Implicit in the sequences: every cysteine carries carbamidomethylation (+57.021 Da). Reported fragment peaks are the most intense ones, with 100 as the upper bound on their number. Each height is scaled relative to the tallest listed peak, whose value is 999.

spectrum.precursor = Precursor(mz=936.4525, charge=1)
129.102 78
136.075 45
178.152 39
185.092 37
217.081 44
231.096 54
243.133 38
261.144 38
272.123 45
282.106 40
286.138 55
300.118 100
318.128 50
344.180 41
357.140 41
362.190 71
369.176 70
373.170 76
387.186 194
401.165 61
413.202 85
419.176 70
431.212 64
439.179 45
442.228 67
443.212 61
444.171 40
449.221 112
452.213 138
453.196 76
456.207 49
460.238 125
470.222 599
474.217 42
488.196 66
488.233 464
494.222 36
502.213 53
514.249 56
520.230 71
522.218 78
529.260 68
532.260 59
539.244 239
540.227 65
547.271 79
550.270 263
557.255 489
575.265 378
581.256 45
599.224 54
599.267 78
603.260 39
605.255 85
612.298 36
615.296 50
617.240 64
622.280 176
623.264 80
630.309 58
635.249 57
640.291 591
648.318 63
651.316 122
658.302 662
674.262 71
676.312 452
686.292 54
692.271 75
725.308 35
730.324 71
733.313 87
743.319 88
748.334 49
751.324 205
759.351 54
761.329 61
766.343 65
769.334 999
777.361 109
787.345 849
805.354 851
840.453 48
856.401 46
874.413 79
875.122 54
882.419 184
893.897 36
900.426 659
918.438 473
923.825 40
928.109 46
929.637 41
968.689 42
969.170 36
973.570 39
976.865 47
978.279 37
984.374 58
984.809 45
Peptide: GLDTTSTEL - 99%
Chemical formula: C38H65N9O18; Explained intensity: 52%; Bonds covered: 7 of 8; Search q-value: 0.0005; Source protein: Eukaryotic translation initiation factor 6 (EIF6, P56537); Precursor neutral mass: 935.445 Da; Stretches of unproven order: G1-L2
Assignments:
- 805.35: b8
- 787.35: b8-H2O
- 658.30: b7-H2O
- 470.22: b5-H2O
- 557.26: b6-H2O
- 918.44: prec-H2O
- 488.23: b5
- 676.31: b7
- 575.27: b6
- 550.27: y5
- 387.19: b4
- 460.24: a5
- 651.32: y6
- 449.22: y4
- 777.36: a8
- 300.12: int(DTT-H2O)
- 547.27: a6
- 362.19: y3
- 369.18: b4-H2O
- 419.18: int(TSTE)
- 766.34: y7
- 431.21: y4-H2O
- 648.32: a7
- 532.26: y5-H2O
- 286.14: b3
- 231.10: int(TE)
- 318.13: int(DTT)
- 748.33: y7-H2O
- 217.08: int(DT)
- 344.18: y3-H2O
- 261.14: y2
- 243.13: y2-H2O

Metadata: Experimental condition: organism: Homo sapiens infected with Mycobacterium bovis BCG; strain: THP-1; material: macrophage-like cells (PMA-differentiated); treatment: infection with BCG-GFP; extract: HLA class I-bound peptides (W6/32 immunoprecipitation); fraction: pooled even HPLC fractions. Digestion enzyme: none used. The spectra were recorded on Orbitrap Fusion Lumos.